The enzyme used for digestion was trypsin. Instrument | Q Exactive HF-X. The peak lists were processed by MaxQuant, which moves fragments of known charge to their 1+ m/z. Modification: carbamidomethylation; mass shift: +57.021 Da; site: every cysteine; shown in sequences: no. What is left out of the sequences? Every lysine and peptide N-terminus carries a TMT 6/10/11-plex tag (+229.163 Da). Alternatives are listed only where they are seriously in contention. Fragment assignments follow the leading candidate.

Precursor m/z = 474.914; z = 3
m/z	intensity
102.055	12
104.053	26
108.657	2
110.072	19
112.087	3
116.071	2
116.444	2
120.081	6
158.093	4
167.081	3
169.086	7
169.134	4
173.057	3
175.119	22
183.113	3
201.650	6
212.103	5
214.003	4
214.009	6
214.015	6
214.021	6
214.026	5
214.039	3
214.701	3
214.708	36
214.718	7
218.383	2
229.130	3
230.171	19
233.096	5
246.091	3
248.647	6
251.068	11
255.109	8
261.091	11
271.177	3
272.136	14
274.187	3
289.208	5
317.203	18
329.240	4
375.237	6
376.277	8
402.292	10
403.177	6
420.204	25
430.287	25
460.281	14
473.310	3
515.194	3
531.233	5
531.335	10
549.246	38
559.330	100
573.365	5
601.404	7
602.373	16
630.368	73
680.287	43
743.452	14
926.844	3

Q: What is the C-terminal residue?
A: Arginine [R].

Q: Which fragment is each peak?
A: 175.119 (y1), 420.204 (y3), 549.246 (y4), 680.287 (y5), 317.203 (b1), 430.287 (b2), 559.330 (b3), 630.368 (b4), 743.452 (b5), 158.093 (y1-NH3), 272.136 (y2-NH3), 403.177 (y3-NH3), 531.233 (y4-H2O), 289.208 (a1), 402.292 (a2), 531.335 (a3), 602.373 (a4), 233.096 (int ME-CO), 246.091 (int MN), 261.091 (int ME), 102.055 (imm E), 104.053 (imm M), 112.087 (imm R-NH3), 230.171 (whole tag)

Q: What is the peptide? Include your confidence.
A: SIEALMEMNR (confident, 99%)